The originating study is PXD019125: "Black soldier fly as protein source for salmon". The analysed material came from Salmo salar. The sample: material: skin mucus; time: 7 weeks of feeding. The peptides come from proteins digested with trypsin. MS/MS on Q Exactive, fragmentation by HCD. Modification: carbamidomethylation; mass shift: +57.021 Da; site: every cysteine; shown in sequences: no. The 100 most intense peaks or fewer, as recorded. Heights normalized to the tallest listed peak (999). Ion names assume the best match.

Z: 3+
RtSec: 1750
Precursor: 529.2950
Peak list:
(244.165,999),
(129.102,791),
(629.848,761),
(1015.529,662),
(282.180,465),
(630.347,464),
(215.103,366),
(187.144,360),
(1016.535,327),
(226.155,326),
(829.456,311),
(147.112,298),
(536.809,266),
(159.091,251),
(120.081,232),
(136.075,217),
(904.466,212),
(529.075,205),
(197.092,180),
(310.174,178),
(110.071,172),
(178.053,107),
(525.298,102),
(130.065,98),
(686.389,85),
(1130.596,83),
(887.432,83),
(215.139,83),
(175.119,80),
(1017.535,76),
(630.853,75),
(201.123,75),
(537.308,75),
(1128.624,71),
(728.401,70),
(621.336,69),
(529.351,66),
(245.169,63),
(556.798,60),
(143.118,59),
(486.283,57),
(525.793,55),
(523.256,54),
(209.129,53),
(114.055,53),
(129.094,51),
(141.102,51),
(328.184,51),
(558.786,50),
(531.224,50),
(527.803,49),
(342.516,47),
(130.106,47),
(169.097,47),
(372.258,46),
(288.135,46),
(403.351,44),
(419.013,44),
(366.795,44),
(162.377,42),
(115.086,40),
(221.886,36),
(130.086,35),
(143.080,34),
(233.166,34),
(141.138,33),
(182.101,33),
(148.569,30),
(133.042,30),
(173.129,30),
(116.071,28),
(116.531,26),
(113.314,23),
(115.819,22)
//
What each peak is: b1 = 114.055, y1-18 = 129.102, y1-17 = 130.086, y1-18+i = 130.106, y1 = 147.112, immonium W = 159.091, b2-18 = 197.092, b2 = 215.103, y2-18 = 226.155, y2 = 244.165, y2+i = 245.169, b3-18 = 310.174, b3 = 328.184, y3 = 372.258, y9^2 = 486.283, y10^2 = 536.809, y10^2+i = 537.308, y11-17^2 = 621.336, y11^2 = 629.848, y11^2+i = 630.347, y11^2+2i = 630.853, y12^2 = 686.389, y13-17^2 = 728.401
Leading candidate: (+42.01)-ATLWTGERGSIKPK
ID confidence: almost certain
Could also be: none
Molecular formula: C71H116N20O21 | Error: +0.5 ppm | Matched intensity: 51% | Protein's organism: Salmo salar | Residues whose order the peaks leave open: G6-I11